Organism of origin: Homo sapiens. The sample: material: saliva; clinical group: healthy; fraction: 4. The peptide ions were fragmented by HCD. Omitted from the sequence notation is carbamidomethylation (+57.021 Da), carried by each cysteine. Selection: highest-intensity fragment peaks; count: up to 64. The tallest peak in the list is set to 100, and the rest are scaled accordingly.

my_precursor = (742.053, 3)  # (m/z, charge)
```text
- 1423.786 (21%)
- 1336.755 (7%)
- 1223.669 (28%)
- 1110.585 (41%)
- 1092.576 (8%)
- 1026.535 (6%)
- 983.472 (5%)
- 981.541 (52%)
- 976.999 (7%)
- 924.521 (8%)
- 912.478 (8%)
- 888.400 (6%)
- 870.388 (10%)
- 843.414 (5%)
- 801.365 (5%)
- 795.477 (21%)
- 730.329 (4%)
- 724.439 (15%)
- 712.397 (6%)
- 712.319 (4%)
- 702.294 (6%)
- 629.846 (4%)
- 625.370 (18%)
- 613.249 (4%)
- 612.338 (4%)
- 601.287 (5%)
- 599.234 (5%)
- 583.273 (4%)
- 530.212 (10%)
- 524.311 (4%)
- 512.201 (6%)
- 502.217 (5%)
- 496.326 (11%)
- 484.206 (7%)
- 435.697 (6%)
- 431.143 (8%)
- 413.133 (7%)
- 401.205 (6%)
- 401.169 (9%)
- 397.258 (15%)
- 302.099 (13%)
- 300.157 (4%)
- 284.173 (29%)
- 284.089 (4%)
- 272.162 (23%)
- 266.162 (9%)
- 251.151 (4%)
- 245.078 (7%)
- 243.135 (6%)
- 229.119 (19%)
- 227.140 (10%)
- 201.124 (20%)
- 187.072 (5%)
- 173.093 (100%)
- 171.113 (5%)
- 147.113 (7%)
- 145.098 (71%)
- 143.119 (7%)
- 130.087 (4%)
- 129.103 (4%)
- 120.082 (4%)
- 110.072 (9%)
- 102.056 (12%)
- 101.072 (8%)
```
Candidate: TAVEGDEVSLLEGEAVEVIHK (almost certain)
Mods: none
Calculated mass: 2223.1271 Da
Bond coverage: 17 of 20
Neutral mass: 2223.137 Da
Annotation: 173.093 = b2; 145.098 = a2; 981.541 = y9; 1110.585 = y10; 284.173 = y2; 1223.669 = y11; 272.162 = b3; 1423.786 = y13; 795.477 = y7; 201.124 = internal SL; 229.119 = internal VE; 625.370 = y5; 397.258 = y3; 724.439 = y6; 302.099 = internal EGD; 102.056 = imm E; 496.326 = y4; 870.388 = b9-H2O; 401.169 = internal VEGD; 266.162 = y2-H2O; 110.072 = imm H; 924.521 = y8; 1092.576 = y10-H2O; 912.478 = y17^2; 431.143 = internal EGDE; 1336.755 = y12; 143.119 = internal AV-CO; 147.113 = y1; 976.999 = y18^2; 245.078 = internal DE; 243.135 = internal LE; 401.205 = b4; 888.400 = b9; 712.397 = y13^2; 702.294 = b7; 1026.535 = y19^2; 187.072 = internal EG; 801.365 = b8; 171.113 = internal AV; 983.472 = b10-H2O; 300.157 = internal AVE; 612.338 = y11^2; 284.089 = internal EGD-H2O; 251.151 = internal IH; 130.087 = y1-NH3; 129.103 = y1-H2O